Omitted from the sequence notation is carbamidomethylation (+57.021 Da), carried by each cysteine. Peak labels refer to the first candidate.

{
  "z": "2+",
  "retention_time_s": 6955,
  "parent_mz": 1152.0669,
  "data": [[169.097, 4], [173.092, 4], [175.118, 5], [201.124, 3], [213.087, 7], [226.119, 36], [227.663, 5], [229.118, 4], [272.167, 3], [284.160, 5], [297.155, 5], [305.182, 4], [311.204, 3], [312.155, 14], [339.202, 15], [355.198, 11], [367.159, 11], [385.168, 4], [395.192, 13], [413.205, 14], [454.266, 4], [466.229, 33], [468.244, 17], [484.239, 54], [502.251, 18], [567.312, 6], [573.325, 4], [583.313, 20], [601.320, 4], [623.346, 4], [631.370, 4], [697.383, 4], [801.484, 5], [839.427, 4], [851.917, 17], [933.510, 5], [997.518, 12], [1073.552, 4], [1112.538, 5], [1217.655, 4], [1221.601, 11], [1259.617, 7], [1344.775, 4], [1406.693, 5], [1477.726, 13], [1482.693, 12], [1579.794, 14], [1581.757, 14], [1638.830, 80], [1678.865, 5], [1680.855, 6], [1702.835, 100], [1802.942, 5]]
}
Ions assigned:
175.12: y1
997.52: y9
1112.54: y10
1259.62: y11
1406.69: y12
1477.73: y13
1702.84: y16
851.92: y16++
502.25: b5
601.32: b6
1638.83: y16-CH4SO
213.09: b2-H2O
312.16: b3-H2O
413.21: b4-H2O
484.24: b5-H2O
583.31: b6-H2O
573.33: a6
173.09: internal-TA
201.12: internal-TV
226.12: internal-PGA
297.16: internal-PGAA
Assignment: ETVTAVPGAAFFDSALSFGM(+15.99)IR
Certainty: probable, 90%
PTMs: oxidation on M20; Elemental formula: C104H159N25O32S; Calculated monoisotopic mass: 2302.1304 Da; Precursor mass error: -4.8 ppm; Intensity explained: 63%; Source protein: 3-oxoacid CoA-transferase family, subunit B (MXAN_3789, Q1D5V2); Organism: Myxococcus xanthus; Order not shown by the fragments: E1-A5, P7-A9, S14-I21

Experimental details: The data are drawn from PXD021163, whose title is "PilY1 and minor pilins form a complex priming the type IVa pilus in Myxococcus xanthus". Organism of origin: Myxococcus xanthus DK 1622. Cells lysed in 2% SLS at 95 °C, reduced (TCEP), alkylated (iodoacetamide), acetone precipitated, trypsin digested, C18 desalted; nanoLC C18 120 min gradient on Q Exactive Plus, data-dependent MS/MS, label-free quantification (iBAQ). Sample conditions: strain: DK1622 derivative. Enzyme used for proteolysis: trypsin.